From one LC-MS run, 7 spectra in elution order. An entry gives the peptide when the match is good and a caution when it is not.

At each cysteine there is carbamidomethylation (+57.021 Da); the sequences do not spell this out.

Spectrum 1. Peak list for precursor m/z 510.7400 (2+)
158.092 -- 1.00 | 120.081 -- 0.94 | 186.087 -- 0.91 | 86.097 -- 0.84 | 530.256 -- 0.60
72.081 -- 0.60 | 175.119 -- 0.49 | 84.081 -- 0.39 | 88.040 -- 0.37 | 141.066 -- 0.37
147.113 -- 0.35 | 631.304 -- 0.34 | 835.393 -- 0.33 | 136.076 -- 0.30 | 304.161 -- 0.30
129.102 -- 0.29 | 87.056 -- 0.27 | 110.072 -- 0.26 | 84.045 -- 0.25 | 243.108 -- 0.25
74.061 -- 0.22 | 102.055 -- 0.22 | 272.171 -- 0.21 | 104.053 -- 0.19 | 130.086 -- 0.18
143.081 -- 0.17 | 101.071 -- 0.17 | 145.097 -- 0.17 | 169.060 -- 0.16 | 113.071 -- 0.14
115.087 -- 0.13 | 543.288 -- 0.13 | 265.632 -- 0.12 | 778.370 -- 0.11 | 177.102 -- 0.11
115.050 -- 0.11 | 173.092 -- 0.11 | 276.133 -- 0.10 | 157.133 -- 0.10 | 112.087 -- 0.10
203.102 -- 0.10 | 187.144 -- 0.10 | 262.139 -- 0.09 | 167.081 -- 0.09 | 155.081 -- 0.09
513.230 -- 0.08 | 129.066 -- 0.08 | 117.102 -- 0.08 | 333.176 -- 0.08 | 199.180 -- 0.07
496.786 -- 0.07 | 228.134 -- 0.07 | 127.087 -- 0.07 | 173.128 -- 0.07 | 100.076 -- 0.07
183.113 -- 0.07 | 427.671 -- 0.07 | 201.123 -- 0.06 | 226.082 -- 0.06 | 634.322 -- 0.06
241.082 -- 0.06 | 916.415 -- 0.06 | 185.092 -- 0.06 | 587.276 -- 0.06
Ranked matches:
* NAGFTPEER [very high]
Calculated monoisotopic mass: 1019.4672 Da
Precursor mass error: -1.7 ppm
Share of listed intensity explained: 50%
Bond coverage: 6 of 8
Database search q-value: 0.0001
Assignments: [(158.092, "a2"), (120.081, "immonium F"), (186.087, "b2"), (530.256, "y4"), (175.119, "y1"), (631.304, "y5"), (835.393, "y7"), (304.161, "y2"), (87.056, "a1"), (84.045, "immonium E-18"), (243.108, "b3"), (74.061, "immonium T"), (102.055, "immonium E"), (101.071, "int AG-28"), (169.060, "b2-17"), (265.632, "y4^2"), (778.370, "y6"), (276.133, "int AGF"), (112.087, "immonium R-17"), (513.230, "y4-17"), (129.066, "int AG"), (226.082, "b3-17")]

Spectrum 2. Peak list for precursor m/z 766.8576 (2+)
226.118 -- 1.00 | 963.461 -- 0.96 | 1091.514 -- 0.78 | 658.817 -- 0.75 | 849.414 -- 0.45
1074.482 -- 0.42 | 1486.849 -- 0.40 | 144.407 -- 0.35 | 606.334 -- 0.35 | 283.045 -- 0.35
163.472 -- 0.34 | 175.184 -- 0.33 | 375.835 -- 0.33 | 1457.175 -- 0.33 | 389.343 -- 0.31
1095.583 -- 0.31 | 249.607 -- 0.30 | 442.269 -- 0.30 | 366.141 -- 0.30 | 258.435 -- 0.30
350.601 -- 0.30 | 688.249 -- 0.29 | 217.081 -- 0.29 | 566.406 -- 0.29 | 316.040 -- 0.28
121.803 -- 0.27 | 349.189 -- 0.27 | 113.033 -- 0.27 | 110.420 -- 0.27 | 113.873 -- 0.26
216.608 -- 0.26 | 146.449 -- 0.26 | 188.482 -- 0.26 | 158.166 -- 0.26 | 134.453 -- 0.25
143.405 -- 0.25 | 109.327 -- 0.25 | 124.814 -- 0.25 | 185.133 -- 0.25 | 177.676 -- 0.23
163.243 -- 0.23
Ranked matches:
* TDPQQNGGEAFVNR [high]
Calculated monoisotopic mass: 1531.7015 Da
Precursor mass error: -0.6 ppm
Share of listed intensity explained: 28%
Bond coverage: 5 of 13
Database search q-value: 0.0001
Assignments: [(963.461, "y9"), (1091.514, "y10"), (658.817, "y12^2"), (849.414, "y8"), (1074.482, "y10-17"), (606.334, "y5"), (217.081, "b2")]

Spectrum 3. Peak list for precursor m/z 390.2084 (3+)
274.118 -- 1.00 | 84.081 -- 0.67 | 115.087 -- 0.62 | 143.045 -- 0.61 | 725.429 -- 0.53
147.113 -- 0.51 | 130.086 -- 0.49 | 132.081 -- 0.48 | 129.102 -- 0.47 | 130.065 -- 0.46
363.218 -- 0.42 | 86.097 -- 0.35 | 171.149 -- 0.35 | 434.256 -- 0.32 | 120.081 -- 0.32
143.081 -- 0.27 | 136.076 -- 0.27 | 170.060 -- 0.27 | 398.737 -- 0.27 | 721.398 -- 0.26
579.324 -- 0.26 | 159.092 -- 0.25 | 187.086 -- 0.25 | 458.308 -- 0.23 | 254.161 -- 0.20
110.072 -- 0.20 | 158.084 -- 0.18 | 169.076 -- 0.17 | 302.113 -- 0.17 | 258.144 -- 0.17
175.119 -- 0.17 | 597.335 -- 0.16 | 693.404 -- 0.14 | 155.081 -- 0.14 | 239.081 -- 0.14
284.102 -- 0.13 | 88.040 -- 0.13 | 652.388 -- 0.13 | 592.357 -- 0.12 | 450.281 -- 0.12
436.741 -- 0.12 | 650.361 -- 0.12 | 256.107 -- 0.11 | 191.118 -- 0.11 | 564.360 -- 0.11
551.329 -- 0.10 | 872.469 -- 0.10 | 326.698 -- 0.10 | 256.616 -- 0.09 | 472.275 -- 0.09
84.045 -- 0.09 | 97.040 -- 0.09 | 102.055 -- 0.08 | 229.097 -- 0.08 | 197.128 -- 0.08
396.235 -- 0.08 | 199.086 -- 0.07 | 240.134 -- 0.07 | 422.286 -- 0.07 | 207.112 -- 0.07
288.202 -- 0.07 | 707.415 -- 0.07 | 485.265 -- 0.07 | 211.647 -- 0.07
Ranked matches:
* DWAAPRPVEK [very high]
Calculated monoisotopic mass: 1167.6037 Da
Precursor mass error: -0.2 ppm
Share of listed intensity explained: 44%
Bond coverage: 5 of 9
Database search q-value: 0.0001
Assignments: [(274.118, "a2"), (84.081, "immonium K-17"), (725.429, "y6"), (147.113, "y1"), (130.086, "y1-17"), (129.102, "y1-18"), (363.218, "y6^2"), (434.256, "y8^2"), (398.737, "y7^2"), (579.324, "int PRPVE"), (159.092, "immonium W"), (302.113, "b2"), (258.144, "y2-18"), (284.102, "b2-18"), (88.040, "a1"), (450.281, "int PRPV"), (472.275, "y4"), (84.045, "immonium E-18"), (102.055, "immonium E"), (396.235, "int AAPR"), (240.134, "int AAP"), (707.415, "y6-18")]

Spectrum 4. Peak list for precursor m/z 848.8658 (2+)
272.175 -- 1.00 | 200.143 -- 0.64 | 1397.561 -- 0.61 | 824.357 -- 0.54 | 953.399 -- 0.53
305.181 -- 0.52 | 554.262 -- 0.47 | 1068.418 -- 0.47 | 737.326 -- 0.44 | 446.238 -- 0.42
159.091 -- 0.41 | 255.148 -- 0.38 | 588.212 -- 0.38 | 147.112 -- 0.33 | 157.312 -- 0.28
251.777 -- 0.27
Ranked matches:
* WLSNQDESSTDMQR [high]
Calculated monoisotopic mass: 1695.7159 Da
Precursor mass error: +0.7 ppm
Share of listed intensity explained: 52%
Bond coverage: 5 of 13
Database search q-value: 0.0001
Assignments: [(272.175, "a2"), (1397.561, "y12"), (824.357, "y7"), (953.399, "y8"), (1068.418, "y9"), (737.326, "y6"), (159.091, "immonium W")]

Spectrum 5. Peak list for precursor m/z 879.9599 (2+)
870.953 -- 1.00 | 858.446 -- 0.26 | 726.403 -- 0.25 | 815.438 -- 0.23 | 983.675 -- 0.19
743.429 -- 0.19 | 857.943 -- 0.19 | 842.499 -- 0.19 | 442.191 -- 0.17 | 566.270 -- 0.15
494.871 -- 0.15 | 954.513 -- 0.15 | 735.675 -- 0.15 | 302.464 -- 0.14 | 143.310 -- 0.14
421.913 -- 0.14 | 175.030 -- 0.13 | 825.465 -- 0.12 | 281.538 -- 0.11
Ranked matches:
* ETQTQTVEVPFRPAR [low]
Assignments: [(870.953, "p-18^2"), (726.403, "y6-17"), (815.438, "y14^2"), (743.429, "y6"), (842.499, "y7"), (442.191, "b4-18"), (954.513, "y8-17"), (825.465, "y7-17")]

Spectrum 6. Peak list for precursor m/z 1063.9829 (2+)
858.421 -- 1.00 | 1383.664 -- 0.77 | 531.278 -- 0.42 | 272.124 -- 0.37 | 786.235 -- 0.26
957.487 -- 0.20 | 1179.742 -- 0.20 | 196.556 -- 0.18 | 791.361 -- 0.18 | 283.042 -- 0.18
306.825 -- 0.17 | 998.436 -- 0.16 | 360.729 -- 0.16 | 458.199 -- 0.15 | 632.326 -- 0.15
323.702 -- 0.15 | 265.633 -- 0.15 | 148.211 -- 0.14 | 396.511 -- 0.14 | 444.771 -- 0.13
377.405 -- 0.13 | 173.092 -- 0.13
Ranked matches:
* AEAVDEEPAEEVPETPASEK [high]
Calculated monoisotopic mass: 2125.9539 Da
Precursor mass error: -1.2 ppm
Share of listed intensity explained: 55%
Bond coverage: 6 of 19
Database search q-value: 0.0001
Assignments: [(858.421, "y8"), (1383.664, "y13"), (531.278, "y5"), (272.124, "b3"), (957.487, "y9"), (632.326, "y6"), (173.092, "a2")]

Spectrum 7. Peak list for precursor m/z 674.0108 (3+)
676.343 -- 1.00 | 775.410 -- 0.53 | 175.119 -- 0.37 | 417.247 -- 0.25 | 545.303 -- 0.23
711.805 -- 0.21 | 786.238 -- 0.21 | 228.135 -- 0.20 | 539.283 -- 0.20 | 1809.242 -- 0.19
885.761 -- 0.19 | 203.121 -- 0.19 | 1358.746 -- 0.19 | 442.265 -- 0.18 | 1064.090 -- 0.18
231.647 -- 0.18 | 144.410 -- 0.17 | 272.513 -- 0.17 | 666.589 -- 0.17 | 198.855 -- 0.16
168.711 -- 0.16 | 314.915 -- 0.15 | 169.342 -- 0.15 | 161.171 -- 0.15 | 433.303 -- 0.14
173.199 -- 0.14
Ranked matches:
* LNAGEVIVGDGGYVMQLER [low]
* LNAGEVLVGDGGYVMQLER [low]
Assignments, assuming the first: [(676.343, "y5"), (775.410, "y6"), (175.119, "y1"), (417.247, "y3"), (545.303, "y4"), (228.135, "b2")]

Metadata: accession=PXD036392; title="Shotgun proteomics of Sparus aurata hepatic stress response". Species sampled: Sparus aurata. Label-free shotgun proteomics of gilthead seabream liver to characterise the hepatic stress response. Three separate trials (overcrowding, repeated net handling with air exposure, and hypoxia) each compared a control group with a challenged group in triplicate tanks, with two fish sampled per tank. The sample: material: liver; trial: overcrowding; time: 54 days. For digestion, trypsin was used. Measured on Q Exactive.